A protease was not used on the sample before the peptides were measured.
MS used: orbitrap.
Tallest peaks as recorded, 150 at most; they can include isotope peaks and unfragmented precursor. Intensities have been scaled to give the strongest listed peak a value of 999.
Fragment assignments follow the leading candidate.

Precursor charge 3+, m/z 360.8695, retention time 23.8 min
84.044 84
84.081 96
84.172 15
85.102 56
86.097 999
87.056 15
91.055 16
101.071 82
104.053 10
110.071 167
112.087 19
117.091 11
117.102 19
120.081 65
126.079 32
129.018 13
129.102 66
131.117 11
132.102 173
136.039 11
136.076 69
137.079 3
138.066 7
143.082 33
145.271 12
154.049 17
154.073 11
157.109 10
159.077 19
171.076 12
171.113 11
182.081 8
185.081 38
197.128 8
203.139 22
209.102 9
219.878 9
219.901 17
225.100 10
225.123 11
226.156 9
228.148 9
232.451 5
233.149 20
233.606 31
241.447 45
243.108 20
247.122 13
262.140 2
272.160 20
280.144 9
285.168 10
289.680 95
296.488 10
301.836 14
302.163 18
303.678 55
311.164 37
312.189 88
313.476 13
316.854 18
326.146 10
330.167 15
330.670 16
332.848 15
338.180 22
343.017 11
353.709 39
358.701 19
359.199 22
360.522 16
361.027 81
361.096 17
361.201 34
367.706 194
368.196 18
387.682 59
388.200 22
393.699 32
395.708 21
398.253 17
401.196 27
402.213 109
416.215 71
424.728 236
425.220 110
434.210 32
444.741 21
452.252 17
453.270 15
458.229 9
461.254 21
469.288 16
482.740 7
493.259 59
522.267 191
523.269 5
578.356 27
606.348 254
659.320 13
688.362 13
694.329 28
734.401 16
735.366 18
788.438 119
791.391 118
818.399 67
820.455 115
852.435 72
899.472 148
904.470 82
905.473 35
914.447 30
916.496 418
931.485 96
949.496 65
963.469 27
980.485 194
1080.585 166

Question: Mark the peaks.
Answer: 84.04: Q-NH3 immonium; 86.10: L/I immonium; 87.06: N immonium; 101.07: Q immonium; 110.07: H immonium; 112.09: R-NH3 immonium; 132.10: y1; 225.12: b2-NH3; 233.15: y2; 303.68: b5++; 330.17: y3-NH3; 358.70: b6-H2O++; 367.71: b6++; 398.25: b3; 416.22: b7-NH3++; 424.73: b7++; 458.23: y4-NH3; 469.29: b4; 578.36: a5; 606.35: b5; 734.40: b6; 931.49: b8-H2O; 949.50: b8; 1080.59: precursor

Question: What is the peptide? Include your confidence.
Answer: IQRAHQNTL
Estimated confidence: 99%

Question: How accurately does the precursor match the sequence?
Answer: Taking 360.8685 as the calculated m/z, the error equals +2.8 ppm.

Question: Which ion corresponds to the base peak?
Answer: It is L/I immonium at m/z 86.097: the immonium ion of leucine or isoleucine.

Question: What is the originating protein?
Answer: Glutathione S-transferase 3, mitochondrial (MGST3, O14880), residues 57 to 65.